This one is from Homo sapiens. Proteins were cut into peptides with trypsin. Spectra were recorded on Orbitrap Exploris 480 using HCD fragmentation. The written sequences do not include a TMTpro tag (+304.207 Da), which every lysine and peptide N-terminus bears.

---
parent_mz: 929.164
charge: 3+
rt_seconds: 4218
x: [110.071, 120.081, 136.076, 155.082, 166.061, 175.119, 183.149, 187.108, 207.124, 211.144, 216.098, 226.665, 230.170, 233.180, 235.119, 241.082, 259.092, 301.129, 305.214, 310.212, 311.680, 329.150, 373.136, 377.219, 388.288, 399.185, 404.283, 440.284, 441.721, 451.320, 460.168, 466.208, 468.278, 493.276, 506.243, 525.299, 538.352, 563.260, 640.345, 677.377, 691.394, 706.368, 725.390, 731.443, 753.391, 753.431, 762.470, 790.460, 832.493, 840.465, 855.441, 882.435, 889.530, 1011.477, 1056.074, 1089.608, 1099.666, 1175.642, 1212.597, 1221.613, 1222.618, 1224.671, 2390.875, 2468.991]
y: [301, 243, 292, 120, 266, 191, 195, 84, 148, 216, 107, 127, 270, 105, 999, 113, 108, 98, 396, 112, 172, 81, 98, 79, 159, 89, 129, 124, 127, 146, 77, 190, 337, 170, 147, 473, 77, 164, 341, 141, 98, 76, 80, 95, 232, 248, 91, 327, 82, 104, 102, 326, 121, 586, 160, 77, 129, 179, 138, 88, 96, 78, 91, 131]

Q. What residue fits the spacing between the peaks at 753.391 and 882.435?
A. The residue matching the gap of 129.044 is glutamate (E), residue mass 129.043.

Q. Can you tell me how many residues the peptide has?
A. 18 residues long.

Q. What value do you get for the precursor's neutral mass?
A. Subtract 1.00728 from the m/z and multiply the result by 3: 2784.470 Da.

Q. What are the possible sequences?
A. YGPMEEPLVIEKDLPHYF (secure)

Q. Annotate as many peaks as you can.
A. 329.150 [y2] | 466.208 [y3] | 563.260 [y4] | 468.278 [b1] | 525.299 [b2] | 753.391 [b4] | 882.435 [b5] | 1011.477 [b6] | 1221.613 [b8] | 440.284 [a1] | 310.212 [PLV internal] | 677.377 [EKD internal] | 790.460 [IEKD internal] | 110.071 [imm H] | 120.081 [imm F] | 136.076 [imm Y] | 305.214 [cleaved tag] | 1222.618 [b8 isotope]

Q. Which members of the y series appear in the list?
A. y2, y3 and y4.